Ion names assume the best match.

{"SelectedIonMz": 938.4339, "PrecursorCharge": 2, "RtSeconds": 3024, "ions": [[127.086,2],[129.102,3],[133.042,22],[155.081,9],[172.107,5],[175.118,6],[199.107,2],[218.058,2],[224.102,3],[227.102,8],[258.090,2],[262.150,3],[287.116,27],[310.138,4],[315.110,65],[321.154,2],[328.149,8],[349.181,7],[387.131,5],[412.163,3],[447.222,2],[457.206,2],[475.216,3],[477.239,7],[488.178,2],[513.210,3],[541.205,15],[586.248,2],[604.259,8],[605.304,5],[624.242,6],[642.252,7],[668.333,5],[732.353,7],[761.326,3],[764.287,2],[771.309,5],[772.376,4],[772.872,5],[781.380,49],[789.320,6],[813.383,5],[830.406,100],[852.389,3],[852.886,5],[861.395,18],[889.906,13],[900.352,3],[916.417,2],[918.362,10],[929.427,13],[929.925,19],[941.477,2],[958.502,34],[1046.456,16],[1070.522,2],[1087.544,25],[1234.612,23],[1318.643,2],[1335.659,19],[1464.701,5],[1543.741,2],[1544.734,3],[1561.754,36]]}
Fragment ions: 175.12 is y1 +R | 262.15 is y2 +S | 349.18 is y3 +S | 477.24 is y4 +Q | 830.41 is y7 +PQQ | 958.50 is y8 +K | 1087.54 is y9 +E | 1234.61 is y10 +F | 1335.66 is y11 +T | 668.33 is y11 2+ | 1464.70 is y12 +E | 1561.75 is y13 +P | 781.38 is y13 2+ | 861.40 is y14 2+ +C[Carbamidomethyl] | 889.91 is y15 2+ +G | 155.08 is b2 +PG | 315.11 is b3 +C[Carbamidomethyl] | 412.16 is b4 +P | 541.21 is b5 +E | 642.25 is b6 +T | 789.32 is b7 +F | 918.36 is b8 +E | 1046.46 is b9 +K | 813.38 is y7-NH3 | 941.48 is y8-NH3 | 1070.52 is y9-NH3 | 1318.64 is y11-NH3 | 1543.74 is y13-H2O | 1544.73 is y13-NH3 | 772.38 is y13-H2O 2+ | 772.87 is y13-NH3 2+ | 852.39 is y14-H2O 2+ | 852.89 is y14-NH3 2+ | 624.24 is b6-H2O | 771.31 is b7-H2O | 900.35 is b8-H2O | 127.09 is a2 | 287.12 is a3 | 513.21 is a5 | 761.33 is a7 | 929.43 is prec-H2O 2+ | 929.93 is prec-NH3 2+ | 199.11 is internal-PE-CO | 218.06 is internal-GC[Carbamidomethyl] | 227.10 is internal-PE | 258.09 is internal-C[Carbamidomethyl]P | 310.14 is internal-PET-H2O | 328.15 is internal-PET | 387.13 is internal-C[Carbamidomethyl]PE | 475.22 is internal-PETF | 488.18 is internal-C[Carbamidomethyl]PET | 604.26 is internal-PETFE | 732.35 is internal-PETFEK | 133.04 is C(cam) immonium
Suggested sequence: PGC[Carbamidomethyl]PETFEKPQQQSSR
Chance of being right: 0.99
Modified residues: carbamidomethylation on C3
Molecular formula: C78H122N24O28S
Backbone bonds with an ion: 13 of 15
Specificity: one end was not made by the enzyme

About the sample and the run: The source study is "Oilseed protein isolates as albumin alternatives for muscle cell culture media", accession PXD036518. Experimental condition: organism: Glycine max; material: soybean protein isolate; extract: alkaline extraction, acid precipitation, soluble at pH 7.2, ultrafiltration 3 kDa. Proteolysis: trypsin. Tandem mass spectra were obtained on Orbitrap Exploris 480 by means of HCD fragmentation.